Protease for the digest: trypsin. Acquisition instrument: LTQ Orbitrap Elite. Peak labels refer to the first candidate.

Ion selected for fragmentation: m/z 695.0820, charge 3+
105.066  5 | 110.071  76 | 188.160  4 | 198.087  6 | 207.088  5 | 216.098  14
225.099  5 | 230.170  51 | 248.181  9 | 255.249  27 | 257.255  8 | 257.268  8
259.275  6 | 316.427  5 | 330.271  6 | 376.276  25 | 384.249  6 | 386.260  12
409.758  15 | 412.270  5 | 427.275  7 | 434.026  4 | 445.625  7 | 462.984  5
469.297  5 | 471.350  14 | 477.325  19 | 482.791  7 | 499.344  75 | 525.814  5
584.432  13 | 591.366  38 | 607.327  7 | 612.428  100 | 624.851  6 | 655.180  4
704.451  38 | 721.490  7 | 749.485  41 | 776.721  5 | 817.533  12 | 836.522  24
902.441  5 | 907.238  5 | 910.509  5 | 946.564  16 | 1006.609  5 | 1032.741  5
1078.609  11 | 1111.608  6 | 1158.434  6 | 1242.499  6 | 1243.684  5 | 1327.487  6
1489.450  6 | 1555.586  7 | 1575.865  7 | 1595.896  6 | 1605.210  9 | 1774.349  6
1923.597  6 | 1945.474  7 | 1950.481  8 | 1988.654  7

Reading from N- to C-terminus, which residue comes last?
K, lysine.

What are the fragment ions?
b4 612.43, imm H 110.07, b3 499.34, tag ion 230.17, b5 749.49, y4 704.45, y3 591.37, y1 376.28, b6 836.52, y2 477.33, b7-18 946.56, b6-18(2+) 409.76, a3 471.35, internal SQ 216.10, a4 584.43, y5 817.53, b2 386.26, b8 1078.61, a5 721.49, b7(2+) 482.79, b10-18(2+) 624.85, internal SQ-18 198.09, internal HS-18 207.09, internal HS 225.10

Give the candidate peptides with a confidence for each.
[TMT6plex]-VGLLHSQNTSLLNTK[TMT6plex] (99%)

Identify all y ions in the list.
y1, y2, y3, y4 and y5.